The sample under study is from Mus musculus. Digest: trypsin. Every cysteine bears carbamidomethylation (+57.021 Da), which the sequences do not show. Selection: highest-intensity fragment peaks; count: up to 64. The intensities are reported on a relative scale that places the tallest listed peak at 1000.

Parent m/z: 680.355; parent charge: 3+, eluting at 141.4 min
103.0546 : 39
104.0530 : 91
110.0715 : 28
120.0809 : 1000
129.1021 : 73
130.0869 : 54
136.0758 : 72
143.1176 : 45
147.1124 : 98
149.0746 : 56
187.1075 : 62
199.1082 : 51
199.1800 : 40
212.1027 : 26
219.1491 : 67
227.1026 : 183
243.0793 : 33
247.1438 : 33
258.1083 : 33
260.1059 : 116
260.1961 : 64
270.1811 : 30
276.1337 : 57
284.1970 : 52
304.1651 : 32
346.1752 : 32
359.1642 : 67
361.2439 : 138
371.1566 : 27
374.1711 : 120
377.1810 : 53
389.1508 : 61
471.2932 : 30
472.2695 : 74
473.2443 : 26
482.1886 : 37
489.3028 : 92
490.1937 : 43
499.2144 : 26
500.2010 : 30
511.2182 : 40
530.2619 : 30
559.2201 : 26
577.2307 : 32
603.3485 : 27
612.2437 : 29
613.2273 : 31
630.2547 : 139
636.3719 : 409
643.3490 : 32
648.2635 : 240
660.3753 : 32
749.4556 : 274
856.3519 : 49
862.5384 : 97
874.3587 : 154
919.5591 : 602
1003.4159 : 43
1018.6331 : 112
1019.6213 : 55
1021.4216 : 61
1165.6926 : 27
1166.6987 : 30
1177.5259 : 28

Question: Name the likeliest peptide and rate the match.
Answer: MQETSAPEFVGLIFQTLK
How sure: almost certain

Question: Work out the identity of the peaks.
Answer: 147.1124 [y1+], 260.1961 [y2+], 361.2439 [y3+], 489.3028 [y4+], 636.3719 [y5+], 749.4556 [y6+], 862.5384 [y7+], 919.5591 [y8+], 1018.6331 [y9+], 1165.6926 [y10+], 260.1059 [b2+], 389.1508 [b3+], 490.1937 [b4+], 577.2307 [b5+], 648.2635 [b6+], 874.3587 [b8+], 1021.4216 [b9+], 1177.5259 [b11+], 129.1021 [y1-H2O+], 130.0869 [y1-NH3+], 471.2932 [y4-H2O+], 472.2695 [y4-NH3+], 243.0793 [b2-NH3+], 559.2201 [b5-H2O+], 630.2547 [b6-H2O+], 856.3519 [b8-H2O+], 1003.4159 [b9-H2O+], 199.1082 [internal PE-CO], 219.1491 [internal FV-CO], 227.1026 [internal PE], 247.1438 [internal FV], 258.1083 [internal QE], 270.1811 [internal VGL], 276.1337 [internal FQ], 284.1970 [internal GLI], 304.1651 [internal FVG], 374.1711 [internal PEF], 377.1810 [internal FQT], 530.2619 [internal PEFVG], 104.0530 [Imm-M], 120.0809 [Imm-F], 1166.6987 [y10+ M+1]